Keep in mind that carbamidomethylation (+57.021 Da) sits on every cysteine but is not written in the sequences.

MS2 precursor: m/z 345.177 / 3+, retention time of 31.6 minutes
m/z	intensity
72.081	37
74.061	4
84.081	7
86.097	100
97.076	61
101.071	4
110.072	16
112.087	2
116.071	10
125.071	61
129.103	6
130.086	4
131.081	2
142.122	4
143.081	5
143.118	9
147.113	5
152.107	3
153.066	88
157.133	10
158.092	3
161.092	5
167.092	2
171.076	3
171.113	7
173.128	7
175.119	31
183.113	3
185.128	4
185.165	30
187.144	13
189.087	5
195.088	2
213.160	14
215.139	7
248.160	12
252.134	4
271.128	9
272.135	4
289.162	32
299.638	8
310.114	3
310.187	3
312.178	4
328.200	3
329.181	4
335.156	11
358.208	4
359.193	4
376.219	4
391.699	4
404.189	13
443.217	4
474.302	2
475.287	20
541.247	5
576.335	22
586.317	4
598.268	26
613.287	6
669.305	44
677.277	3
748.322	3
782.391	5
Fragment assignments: 147.113 [y1 +K]; 74.061 [y1++]; 131.081 [y2++ +N]; 359.193 [y6++]; 129.103 [y1-H2O]; 130.086 [y1-NH3]; 72.081 [Imm-V]; 84.081 [Imm-K-NH3]
First choice: TTNVVEENK
Posterior probability: 35%

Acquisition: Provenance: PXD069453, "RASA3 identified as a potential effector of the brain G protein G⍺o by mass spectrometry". Species: Mus musculus. Experimental condition: material: whole brain lysate immunoprecipitate; treatment: anti-Gαo IP, GDP; dose: 100 µM nucleotide; extract: gel plug in-gel tryptic digest. The peptides come from proteins digested with trypsin. Data were collected on Q Exactive Plus.